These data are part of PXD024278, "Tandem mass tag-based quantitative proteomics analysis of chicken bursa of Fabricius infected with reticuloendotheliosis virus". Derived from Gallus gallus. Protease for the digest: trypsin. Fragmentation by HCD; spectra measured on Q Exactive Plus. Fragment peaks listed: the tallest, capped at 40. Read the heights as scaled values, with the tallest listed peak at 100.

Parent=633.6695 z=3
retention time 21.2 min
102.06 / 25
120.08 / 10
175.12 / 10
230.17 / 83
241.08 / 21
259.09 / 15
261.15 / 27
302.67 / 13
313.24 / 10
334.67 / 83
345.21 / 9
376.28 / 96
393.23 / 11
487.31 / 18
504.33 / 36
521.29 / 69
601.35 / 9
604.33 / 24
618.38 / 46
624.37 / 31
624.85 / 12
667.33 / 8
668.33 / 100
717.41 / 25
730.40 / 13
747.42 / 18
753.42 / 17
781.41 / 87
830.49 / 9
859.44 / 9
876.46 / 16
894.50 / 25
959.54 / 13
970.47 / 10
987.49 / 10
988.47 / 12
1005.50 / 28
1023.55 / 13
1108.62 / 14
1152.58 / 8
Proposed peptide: [+229.1629]-YQM[+15.9949]LIEEENQK[+229.1629]
P(correct): 99%
Mods: a TMT 6/10/11-plex tag on the N-terminus, oxidation on M3 and a TMT 6/10/11-plex tag on K11
Chemical formula: C77[13C]8H137N17[15N]2O27S
Intensity explained: 77%
Bond coverage: 10 of 10
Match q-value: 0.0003
Measured neutral mass: 1897.987 Da
Order not shown by the fragments: none
Peak annotations:
102.06 / 25 "immonium E"
120.08 / 10 "unknown"
175.12 / 10 "unknown"
230.17 / 83 "intact tag"
241.08 / 21 "int. EE-H2O"
259.09 / 15 "int. EE"
261.15 / 27 "unknown"
302.67 / 13 "unknown"
313.24 / 10 "unknown"
334.67 / 83 "unknown"
345.21 / 9 "unknown"
376.28 / 96 "y1"
393.23 / 11 "b1"
487.31 / 18 "y2-NH3"
504.33 / 36 "y2"
521.29 / 69 "b2"
601.35 / 9 "y3-NH3"
604.33 / 24 "b3-CH4SO"
618.38 / 46 "y3"
624.37 / 31 "unknown"
624.85 / 12 "unknown"
667.33 / 8 "unknown"
668.33 / 100 "b3"
717.41 / 25 "b4-CH4SO"
730.40 / 13 "y4-NH3"
747.42 / 18 "y4"
753.42 / 17 "a4"
781.41 / 87 "b4"
830.49 / 9 "b5-CH4SO"
859.44 / 9 "y5-NH3"
876.46 / 16 "y5"
894.50 / 25 "b5"
959.54 / 13 "b6-CH4SO"
970.47 / 10 "unknown"
987.49 / 10 "y6-H2O"
988.47 / 12 "y6-NH3"
1005.50 / 28 "y6"
1023.55 / 13 "unknown"
1108.62 / 14 "unknown"
1152.58 / 8 "b7"